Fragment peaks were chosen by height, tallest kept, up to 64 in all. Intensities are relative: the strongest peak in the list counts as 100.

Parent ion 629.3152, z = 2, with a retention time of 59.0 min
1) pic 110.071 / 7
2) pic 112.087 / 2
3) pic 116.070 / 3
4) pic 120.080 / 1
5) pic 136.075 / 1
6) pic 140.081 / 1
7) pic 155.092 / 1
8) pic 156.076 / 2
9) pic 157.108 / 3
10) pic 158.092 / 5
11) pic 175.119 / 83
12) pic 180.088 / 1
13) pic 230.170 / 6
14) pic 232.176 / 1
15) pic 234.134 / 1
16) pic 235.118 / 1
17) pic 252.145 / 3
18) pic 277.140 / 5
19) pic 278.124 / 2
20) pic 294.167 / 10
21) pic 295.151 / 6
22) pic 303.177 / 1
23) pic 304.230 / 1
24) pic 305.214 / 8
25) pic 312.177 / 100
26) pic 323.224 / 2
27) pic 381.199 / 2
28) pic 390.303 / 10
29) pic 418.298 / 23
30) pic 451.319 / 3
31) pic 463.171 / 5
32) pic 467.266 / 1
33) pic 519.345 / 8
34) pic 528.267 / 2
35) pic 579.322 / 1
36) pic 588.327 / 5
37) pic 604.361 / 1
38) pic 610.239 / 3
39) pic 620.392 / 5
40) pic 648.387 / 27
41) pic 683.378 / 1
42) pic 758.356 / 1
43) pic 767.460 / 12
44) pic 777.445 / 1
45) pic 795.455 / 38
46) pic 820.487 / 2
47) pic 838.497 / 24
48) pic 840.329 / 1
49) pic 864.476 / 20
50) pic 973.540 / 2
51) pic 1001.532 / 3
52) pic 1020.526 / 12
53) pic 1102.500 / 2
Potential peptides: {"[TMTpro]-ITEFC[Trioxidation]HR": "90%"}
Theoretical neutral mass: 1256.6144 Da
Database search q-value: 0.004
From protein: Protein disulfide-isomerase (P4hb, P09103)
Location: 341-347
Measured neutral mass: 1256.616 Da
Stretches of unproven order: none
Interpreted peaks: 110.071 imm H, 112.087 imm R-NH3, 120.080 imm F, 157.108 y1-H2O, 158.092 y1-NH3, 175.119 y1, 294.167 y2-H2O, 295.151 y2-NH3, 305.214 tag ion, 312.177 y2, 390.303 a1, 418.298 b1, 463.171 y3, 519.345 b2, 610.239 y4, 620.392 a3, 648.387 b3, 767.460 a4, 777.445 b4-H2O, 795.455 b4, 840.329 y6

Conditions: The biological source of the sample is Mus musculus. The sample: material: chondrocytes; extract: total protein (unenriched); fraction: 11. enzyme=trypsin. The mass spectrometer used for acquisition was Orbitrap Fusion Lumos.